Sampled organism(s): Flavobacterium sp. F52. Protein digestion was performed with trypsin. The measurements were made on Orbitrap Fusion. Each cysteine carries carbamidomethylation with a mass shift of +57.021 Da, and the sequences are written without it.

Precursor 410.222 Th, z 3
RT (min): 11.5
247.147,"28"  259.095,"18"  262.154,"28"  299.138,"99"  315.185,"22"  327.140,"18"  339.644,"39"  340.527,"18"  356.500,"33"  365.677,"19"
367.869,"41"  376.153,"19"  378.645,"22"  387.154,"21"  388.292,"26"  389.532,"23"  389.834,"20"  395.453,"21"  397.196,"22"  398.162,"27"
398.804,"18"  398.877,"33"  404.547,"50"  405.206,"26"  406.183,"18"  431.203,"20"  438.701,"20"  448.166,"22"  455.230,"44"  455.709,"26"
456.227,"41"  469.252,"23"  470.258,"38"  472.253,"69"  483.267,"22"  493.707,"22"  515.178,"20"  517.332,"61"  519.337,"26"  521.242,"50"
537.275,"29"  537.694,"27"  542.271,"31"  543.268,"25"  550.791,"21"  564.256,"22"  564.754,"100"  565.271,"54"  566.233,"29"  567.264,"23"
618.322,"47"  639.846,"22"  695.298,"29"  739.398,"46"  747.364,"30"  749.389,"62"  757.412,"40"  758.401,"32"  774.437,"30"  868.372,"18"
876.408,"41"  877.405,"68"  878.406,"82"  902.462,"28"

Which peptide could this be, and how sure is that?
KYYQEEIKK
Match confidence: 0.98

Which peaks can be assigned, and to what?
387.154 -> internal-QEE, 388.292 -> y3, 404.547 -> parent-NH3^3+, 455.230 -> b3, 469.252 -> y7^2+, 517.332 -> y4, 542.271 -> y8-NH3^2+, 550.791 -> y8^2+, 565.271 -> b4-H2O, 695.298 -> b5-NH3, 757.412 -> y6-NH3, 774.437 -> y6

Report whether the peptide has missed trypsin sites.
The chain stayed uncut after K1 and K8, which makes 2.

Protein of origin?
Septum formation initiator (NU08_0013, A0A444W4F0, Flavobacterium anhuiense), residues 81 to 89; it is shared, with other genes numbering 2.